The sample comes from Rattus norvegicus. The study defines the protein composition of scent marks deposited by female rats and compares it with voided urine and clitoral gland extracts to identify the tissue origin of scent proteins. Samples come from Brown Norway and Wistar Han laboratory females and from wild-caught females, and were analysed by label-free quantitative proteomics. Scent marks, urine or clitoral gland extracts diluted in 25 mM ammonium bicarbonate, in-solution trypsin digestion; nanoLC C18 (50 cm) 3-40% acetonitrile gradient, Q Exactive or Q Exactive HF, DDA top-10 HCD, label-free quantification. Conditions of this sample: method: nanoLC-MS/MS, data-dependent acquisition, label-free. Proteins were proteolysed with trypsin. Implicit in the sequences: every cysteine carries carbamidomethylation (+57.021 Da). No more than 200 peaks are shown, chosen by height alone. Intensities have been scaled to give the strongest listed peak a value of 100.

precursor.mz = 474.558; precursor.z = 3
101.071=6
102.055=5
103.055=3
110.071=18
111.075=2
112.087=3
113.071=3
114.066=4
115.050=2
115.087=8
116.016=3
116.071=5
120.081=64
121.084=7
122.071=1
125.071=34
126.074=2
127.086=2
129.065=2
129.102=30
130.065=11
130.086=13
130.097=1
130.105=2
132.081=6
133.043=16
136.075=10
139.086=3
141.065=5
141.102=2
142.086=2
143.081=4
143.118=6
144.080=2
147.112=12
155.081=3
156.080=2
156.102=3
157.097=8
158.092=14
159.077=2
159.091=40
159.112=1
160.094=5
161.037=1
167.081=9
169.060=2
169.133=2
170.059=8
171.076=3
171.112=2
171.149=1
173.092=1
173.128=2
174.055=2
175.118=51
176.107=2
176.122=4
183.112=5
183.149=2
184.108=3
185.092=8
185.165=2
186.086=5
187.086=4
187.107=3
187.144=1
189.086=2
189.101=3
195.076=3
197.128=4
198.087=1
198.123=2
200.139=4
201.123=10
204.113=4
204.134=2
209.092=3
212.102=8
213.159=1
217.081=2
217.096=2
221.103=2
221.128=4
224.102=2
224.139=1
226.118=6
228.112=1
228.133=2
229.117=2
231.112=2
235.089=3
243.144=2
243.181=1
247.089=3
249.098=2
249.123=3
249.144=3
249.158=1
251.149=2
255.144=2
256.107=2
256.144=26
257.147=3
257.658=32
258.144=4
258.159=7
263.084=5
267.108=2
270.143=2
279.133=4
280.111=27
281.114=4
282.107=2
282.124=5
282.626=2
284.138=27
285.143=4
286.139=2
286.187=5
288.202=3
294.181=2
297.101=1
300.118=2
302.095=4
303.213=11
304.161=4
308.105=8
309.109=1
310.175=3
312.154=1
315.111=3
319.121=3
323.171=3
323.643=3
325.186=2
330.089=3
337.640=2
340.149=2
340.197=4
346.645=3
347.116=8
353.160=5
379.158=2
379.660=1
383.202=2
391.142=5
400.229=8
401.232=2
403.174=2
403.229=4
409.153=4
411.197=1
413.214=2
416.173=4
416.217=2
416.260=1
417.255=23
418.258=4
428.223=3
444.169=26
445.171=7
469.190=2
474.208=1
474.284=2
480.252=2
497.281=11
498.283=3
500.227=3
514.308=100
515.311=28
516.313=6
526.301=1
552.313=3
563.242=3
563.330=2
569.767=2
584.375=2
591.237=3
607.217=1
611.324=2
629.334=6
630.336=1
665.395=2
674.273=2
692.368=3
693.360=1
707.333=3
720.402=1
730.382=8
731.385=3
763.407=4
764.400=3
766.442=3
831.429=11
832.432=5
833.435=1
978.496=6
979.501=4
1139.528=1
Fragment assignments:
mz,ion
112.087,immonium R-NH3
120.081,immonium F
121.084,immonium F isotope
133.043,immonium C(cam)
158.092,y1-NH3
159.091,immonium W
160.094,immonium W isotope
175.118,y1
176.122,y1 isotope
184.108,int(PN-CO)
189.086,int(TD-CO)
212.102,int(PN)
217.081,int(TD)
221.128,int(FT-CO)
231.112,int(FT-H2O)
243.144,int(NK)
249.123,int(FT)
249.144,y4-NH3(2+)
256.144,a2
257.147,a2 isotope
257.658,y4(2+)
258.159,y4(2+) isotope
280.111,int(CF-CO)
281.114,int(CF-CO) isotope
284.138,b2
285.143,b2 isotope
286.187,y2-NH3
303.213,y2
308.105,int(CF)
309.109,int(CF) isotope
319.121,int(WC-CO)
340.197,int(PNK)
347.116,int(WC)
391.142,int(CFT-H2O)
400.229,y3-NH3
401.232,y3-NH3 isotope
409.153,int(CFT)
416.173,a3
416.217,y7(2+)
417.255,y3
418.258,y3 isotope
444.169,b3
445.171,b3 isotope
497.281,y4-NH3
498.283,y4-NH3 isotope
514.308,y4
515.311,y4 isotope
516.313,y4 2nd isotope
563.242,a4
569.767,y9(2+)
591.237,b4
611.324,y5-H2O
629.334,y5
630.336,y5 isotope
674.273,b5-H2O
730.382,y6
731.385,y6 isotope
831.429,y7
832.432,y7 isotope
833.435,y7 2nd isotope
978.496,y8
979.501,y8 isotope
Putative peptide: PWCFTTDPNKR [0.99]
Modified residues: only the fixed ones; Calculated mass: 1420.6558 Da; Backbone bonds with an ion: 9 of 10; Protein match: Plasminogen (Plg, Q01177); Position in protein: 243-253; Species: Rattus norvegicus; Neutral mass: 1420.652 Da